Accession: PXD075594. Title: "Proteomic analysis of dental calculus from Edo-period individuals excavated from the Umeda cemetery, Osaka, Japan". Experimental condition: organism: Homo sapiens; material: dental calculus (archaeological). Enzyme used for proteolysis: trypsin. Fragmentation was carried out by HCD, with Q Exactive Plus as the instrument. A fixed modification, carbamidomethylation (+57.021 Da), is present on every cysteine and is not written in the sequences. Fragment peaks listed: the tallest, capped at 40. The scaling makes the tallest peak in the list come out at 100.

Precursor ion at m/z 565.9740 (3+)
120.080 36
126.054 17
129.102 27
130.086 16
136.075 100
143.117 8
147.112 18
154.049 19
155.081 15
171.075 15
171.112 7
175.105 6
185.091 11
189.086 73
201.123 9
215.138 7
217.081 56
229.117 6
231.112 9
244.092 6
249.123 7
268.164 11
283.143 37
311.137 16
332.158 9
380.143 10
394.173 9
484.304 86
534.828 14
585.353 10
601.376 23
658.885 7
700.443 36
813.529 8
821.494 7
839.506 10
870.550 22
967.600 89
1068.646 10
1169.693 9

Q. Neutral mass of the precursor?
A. In daltons, 1694.900, from (m/z − 1.00728) × 3.

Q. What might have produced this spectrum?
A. SEYFTTPGIVGRLQK - 0.99

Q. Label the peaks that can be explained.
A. 120.080 -> immonium F, 129.102 -> y1-18, 130.086 -> y1-17, 136.075 -> immonium Y, 143.117 -> internal GI-28, 147.112 -> y1, 155.081 -> internal PG, 171.112 -> internal GI, 189.086 -> a2, 217.081 -> b2, 231.112 -> internal FT-18, 249.123 -> internal FT, 268.164 -> internal PGI, 283.143 -> internal YF-28, 311.137 -> internal YF, 380.143 -> b3, 484.304 -> y9^2, 534.828 -> y10^2, 585.353 -> y11^2, 601.376 -> y5, 658.885 -> y12^2, 700.443 -> y6, 813.529 -> y7, 870.550 -> y8, 967.600 -> y9, 1068.646 -> y10, 1169.693 -> y11

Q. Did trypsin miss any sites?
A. Missed cleavage count: 1; located after R12.

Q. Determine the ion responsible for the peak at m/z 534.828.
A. At m/z 534.828: y10^2, corresponding to the last 10 residues (TPGIVGRLQK), charge 2+.

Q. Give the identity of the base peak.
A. m/z 136.075 is assigned as immonium Y, that is, the immonium ion of tyrosine.

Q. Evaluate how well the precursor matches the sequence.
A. The error is +0.6 ppm, given a calculated m/z of 565.9737.